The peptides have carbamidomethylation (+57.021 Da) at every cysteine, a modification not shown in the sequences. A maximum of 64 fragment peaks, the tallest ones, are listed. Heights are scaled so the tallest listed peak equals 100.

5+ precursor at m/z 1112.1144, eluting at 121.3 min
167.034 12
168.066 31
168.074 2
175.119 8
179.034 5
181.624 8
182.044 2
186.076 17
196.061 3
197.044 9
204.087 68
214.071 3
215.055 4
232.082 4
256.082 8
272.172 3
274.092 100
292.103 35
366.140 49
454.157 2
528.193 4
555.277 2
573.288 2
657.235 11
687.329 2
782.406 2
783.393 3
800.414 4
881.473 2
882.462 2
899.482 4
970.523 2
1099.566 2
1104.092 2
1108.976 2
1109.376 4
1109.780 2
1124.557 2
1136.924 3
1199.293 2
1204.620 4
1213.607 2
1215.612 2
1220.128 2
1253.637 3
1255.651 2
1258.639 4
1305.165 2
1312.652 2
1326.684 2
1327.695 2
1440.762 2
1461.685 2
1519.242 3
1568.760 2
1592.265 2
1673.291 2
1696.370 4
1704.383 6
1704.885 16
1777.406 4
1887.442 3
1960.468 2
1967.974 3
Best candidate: LTGSDVNLVAENLLSPEDIVLFHN(HexNAc4Hex5Fuc1NeuAc2)ITQPR via the M+1 peak
Reliability: 90%
Mods: an N-glycan of composition HexNAc4Hex5Fuc1NeuAc2 on N24 | Calculated monoisotopic mass: 5554.5130 Da | Explained intensity: 77% | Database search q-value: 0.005 | Precursor neutral mass: 5555.536 Da (M+1 peak)
Ions assigned:
ox NeuAc-H2O: 274.092
ox HexNAc: 204.087
ox HexHexNAc: 366.140
ox NeuAc: 292.103
ox HexNAc-2H2O: 168.066
ox HexNAc-H2O: 186.076
Y1^2 13C: 1704.885
ox HexHexNAcNeuAc: 657.235
y1: 175.119
Y1^2: 1704.383
b9: 899.482
Y1+Fuc^2: 1777.406
ox Hex2HexNAc: 528.193
b8: 800.414
Y4^2: 1967.974
y2: 272.172
b8-NH3: 783.393
b9-NH3: 882.462
b6: 573.288
b13 13C: 1327.695
b7: 687.329
b12: 1213.607
b13: 1326.684
b11: 1099.566
b8-H2O: 782.406
b9-H2O: 881.473
b6-H2O: 555.277
b10: 970.523

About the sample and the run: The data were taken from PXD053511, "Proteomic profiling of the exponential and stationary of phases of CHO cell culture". Sample from Cricetulus griseus. Sample conditions: strain: CHO-K1GS (non-antibody producing); material: cell pellet; medium: CD FortiCHO with 4 mM L-glutamine; treatment: cycloheximide before harvest; dose: 100 µg/ml for 5 min; time: 96 h (exponential phase). Cleaved with trypsin. Recorded with HCD fragmentation (instrument: Orbitrap Eclipse).